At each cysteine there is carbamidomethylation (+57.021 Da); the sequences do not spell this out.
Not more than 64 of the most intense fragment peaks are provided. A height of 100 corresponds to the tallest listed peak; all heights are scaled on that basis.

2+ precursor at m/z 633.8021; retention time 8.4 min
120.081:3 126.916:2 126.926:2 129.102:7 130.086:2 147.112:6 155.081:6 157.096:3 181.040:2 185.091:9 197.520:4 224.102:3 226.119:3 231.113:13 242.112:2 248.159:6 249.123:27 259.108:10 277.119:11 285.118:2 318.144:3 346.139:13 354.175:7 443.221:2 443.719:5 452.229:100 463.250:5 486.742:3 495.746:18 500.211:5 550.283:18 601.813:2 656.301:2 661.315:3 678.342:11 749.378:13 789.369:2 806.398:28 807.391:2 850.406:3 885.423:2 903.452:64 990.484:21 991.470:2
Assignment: EFSPGAQSSQTK
Reliability: confident
Runners-up: -
Modifications: none
Chemical formula: C53H83N15O21
Mass error: +0.7 ppm
Intensity explained: 91%
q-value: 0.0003
Peak identities: 452.229 y9(2+), 903.452 y9, 806.398 y8, 249.123 a2, 990.484 y10, 550.283 y5, 495.746 y10(2+), 749.378 y7, 346.139 b3-H2O, 277.119 b2, 678.342 y6, 259.108 b2-H2O, 185.091 SP internal, 129.102 y1-H2O, 354.175 PGAQ internal, 147.112 y1, 248.159 y2, 155.081 PG internal, 463.250 y4, 500.211 b5-H2O, 443.719 y9-NH3(2+), 661.315 y6-NH3, 486.742 y10-H2O(2+), 120.081 F immonium, 157.096 SP-CO internal, 224.102 SPG-H2O internal, 226.119 PGA internal, 443.221 y9-H2O(2+), 130.086 y1-NH3, 789.369 y8-NH3, 242.112 SPG internal

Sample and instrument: Protease for the digest: trypsin. The fragmentation method was HCD.